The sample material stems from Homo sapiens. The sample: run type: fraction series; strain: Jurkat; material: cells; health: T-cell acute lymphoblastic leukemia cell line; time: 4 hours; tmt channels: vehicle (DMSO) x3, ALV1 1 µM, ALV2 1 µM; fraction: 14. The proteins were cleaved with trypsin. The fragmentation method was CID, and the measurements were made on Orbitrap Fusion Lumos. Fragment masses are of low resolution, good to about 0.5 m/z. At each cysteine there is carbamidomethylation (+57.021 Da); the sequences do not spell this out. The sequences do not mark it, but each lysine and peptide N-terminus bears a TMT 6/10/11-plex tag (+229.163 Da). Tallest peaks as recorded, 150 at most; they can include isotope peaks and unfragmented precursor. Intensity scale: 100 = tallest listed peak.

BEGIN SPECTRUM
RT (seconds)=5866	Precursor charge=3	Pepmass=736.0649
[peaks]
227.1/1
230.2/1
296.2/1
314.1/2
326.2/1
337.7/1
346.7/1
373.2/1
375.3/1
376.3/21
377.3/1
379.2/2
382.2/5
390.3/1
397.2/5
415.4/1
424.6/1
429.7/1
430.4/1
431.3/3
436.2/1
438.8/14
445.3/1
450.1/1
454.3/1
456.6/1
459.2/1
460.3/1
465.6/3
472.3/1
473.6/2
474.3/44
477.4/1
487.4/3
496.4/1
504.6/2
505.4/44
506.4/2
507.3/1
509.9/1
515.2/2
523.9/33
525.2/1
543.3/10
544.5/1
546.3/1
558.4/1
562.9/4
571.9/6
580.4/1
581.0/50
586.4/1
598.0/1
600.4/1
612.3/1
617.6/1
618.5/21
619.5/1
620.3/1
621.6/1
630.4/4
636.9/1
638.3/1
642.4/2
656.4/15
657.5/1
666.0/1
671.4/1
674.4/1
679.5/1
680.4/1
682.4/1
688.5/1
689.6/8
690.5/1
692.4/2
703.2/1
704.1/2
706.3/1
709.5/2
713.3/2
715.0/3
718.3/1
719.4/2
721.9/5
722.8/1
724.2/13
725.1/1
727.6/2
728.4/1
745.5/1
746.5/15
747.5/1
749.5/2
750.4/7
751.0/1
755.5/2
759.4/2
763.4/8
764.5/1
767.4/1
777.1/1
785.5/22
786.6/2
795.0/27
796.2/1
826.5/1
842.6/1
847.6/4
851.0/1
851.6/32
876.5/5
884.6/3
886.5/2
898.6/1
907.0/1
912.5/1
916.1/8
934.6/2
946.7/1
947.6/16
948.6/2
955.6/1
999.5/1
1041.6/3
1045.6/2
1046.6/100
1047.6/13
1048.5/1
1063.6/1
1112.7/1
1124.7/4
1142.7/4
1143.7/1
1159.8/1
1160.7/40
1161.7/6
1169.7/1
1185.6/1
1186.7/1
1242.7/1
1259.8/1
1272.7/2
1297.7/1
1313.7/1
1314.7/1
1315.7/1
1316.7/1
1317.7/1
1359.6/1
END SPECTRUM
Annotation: y(1) +K (376.3) | y(2) +E (505.4) | y(3) +L (618.5) | y(4) +A (689.6) | y(5) +G (746.5) | y(6) +T (847.6) | y(9) +PES (1160.7) | y(9) 2+ (581.0) | y(10) 2+ +V (630.4) | b(4) (692.4) | b(5) +A (763.4) | b(6) +L (876.5) | b(6) 2+ (438.8) | b(7) +A (947.6) | b(7) 2+ (474.3) | b(8) +V (1046.6) | b(8) 2+ (523.9) | b(14) 2+ (795.0) | b(15) 2+ +L (851.6) | b(16) 2+ +E (916.1) | y(2)-H2O (487.4) | y(8)-H2O (1045.6) | y(9)-H2O (1142.7) | y(9)-H2O 2+ (571.9) | b(12)-H2O 2+ (721.9) | b(13)-H2O 2+ (750.4) | y(1) isotope (377.3) | y(2) isotope (506.4) | y(3) isotope (619.5) | y(4) isotope (690.5) | y(5) isotope (747.5) | b(5) isotope (764.5) | b(7) isotope (948.6) | b(8) isotope (1047.6) | y(9) isotope (1161.7)
Likeliest peptide: CSSQALAVPESTGALEK (prob. 99%)
Modifications: only the fixed ones
Elemental formula: C88[13C]8H162N22[15N]2O32S
Mass error: +0.5 ppm
Intensity explained: 74%
Backbone bonds with an ion: 11 of 16
From protein: Rap guanine nucleotide exchange factor 6 (RAPGEF6, Q8TEU7)
Protein's organism: Homo sapiens
Measured neutral mass: 2205.173 Da